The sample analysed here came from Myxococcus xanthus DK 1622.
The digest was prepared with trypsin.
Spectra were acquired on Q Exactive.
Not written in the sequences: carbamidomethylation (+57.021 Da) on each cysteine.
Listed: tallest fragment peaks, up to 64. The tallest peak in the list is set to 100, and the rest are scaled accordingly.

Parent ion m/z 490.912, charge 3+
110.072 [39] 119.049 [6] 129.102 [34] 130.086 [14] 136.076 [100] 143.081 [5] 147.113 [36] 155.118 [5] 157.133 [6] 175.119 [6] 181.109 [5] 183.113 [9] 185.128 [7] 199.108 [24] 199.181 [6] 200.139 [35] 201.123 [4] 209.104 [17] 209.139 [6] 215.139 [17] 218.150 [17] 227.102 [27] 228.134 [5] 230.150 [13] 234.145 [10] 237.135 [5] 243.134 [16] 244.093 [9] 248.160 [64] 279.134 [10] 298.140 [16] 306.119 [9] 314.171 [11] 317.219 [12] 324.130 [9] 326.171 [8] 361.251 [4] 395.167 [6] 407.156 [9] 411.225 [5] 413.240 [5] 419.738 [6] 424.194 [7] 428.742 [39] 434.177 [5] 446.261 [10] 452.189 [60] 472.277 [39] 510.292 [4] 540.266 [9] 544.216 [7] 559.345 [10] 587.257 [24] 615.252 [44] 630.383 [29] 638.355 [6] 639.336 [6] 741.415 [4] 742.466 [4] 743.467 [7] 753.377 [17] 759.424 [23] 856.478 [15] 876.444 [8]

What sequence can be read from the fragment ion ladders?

Precursor m/z = 490.912, charge = 3+, neutral mass = 1469.714 Da.

Start at 19.018 (water plus a proton) and follow the y series from the C-terminus:
y1 147.113: +128.095 = K
y2 218.150: +71.037 = A
y3 317.219: +99.069 = V
y4 446.261: +129.042 = E
y5 559.345: +113.084 = L/I
y6 630.383: +71.038 = A
y7 759.424: +129.041 = E
y8 856.478: +97.054 = P
Gap between the last y ion and the whole peptide (MH+): 614.24 = a gap, not read here

Here is the b series, read from the N-terminus and starting from a proton (1.007):
b2 209.104: +208.097 = a gap (could be A + H, in either order)
b3 324.130: +115.026 = D
b4 395.167: +71.037 = A
b5 452.189: +57.022 = G
b6 615.252: +163.063 = Y

Result: <gap 208.097>DAGYPEALEVAK, incomplete where a mass is shown. Mass does not tell L from I, so L stands for either.

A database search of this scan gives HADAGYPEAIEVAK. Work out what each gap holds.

- HA: calculated 208.096, observed 208.097
Whole peptide: calculated 1469.715 Da, measured 1469.714.

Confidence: 99%
Fragment assignments: 110.072 imm. H; 129.102 y1-H2O; 130.086 y1-NH3; 136.076 imm. Y; 147.113 y1; 157.133 internal AI-CO; 181.109 a2; 185.128 internal AI; 199.108 internal PE-CO; 200.139 y2-H2O; 201.123 y2-NH3; 209.104 b2; 215.139 internal IE-CO; 218.150 y2; 227.102 internal PE; 243.134 internal IE; 244.093 internal DAG; 298.140 internal PEA; 306.119 b3-H2O; 314.171 internal EAI; 317.219 y3; 324.130 b3; 395.167 b4; 407.156 internal DAGY; 411.225 internal PEAI; 413.240 internal AIEV; 419.738 y8-H2O²⁺; 424.194 a5; 428.742 y8²⁺; 434.177 b5-H2O; 446.261 y4; 452.189 b5; 540.266 internal PEAIE; 559.345 y5; 587.257 a6; 615.252 b6; 630.383 y6; 639.336 internal PEAIEV; 741.415 y7-H2O; 759.424 y7; 856.478 y8